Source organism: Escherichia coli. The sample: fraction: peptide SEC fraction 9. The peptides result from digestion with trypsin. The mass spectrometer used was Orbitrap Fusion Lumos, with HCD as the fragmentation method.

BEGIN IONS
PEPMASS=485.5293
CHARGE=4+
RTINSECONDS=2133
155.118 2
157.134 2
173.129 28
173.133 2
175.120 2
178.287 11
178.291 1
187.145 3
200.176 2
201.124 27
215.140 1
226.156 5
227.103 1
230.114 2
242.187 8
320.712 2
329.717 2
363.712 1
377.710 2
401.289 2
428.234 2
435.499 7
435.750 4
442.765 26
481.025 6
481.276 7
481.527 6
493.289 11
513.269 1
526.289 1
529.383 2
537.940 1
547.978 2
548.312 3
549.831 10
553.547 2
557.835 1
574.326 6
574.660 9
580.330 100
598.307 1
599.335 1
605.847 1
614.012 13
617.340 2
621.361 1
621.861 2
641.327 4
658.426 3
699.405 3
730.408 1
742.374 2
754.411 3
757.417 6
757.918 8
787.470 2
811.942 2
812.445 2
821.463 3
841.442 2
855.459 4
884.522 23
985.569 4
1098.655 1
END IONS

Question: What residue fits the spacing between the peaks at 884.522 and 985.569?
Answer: The gap amounts to 101.047; the matching residue is threonine (T) at residue mass 101.048.

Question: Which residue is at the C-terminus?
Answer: It is arginine (R).

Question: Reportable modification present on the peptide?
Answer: Negative.

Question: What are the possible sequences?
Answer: {"VTPKGETQLTPEEKLLR": "99%"}

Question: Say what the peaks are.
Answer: y(1) 175.120, y(3) 401.289, y(4) 529.383, y(5) 658.426, y(5)^2 329.717, y(6) 787.470, y(7) 884.522, y(7)^2 442.765, y(8) 985.569, y(8)^2 493.289, y(9) 1098.655, y(9)^2 549.831, y(13)^2 757.417, y(14)^2 821.463, y(14)^3 547.978, y(15)^3 580.330, y(15)^4 435.499, y(16)^3 614.012, b(2) 201.124, b(8) 841.442, y(5)-18^2 320.712, a(2) 173.129, parent-18^4 481.025, parent-17^4 481.276, int. LT-28 187.145, int. LT 215.140, int. PK 226.156, int. PE 227.103, int. TQ 230.114, int. KL 242.187, int. PKGET 513.269, int. PKGETQ 641.327, y(15)^4 13C 435.750, parent-17^4 13C 481.527, y(14)^3 13C 548.312, y(13)^2 13C 757.918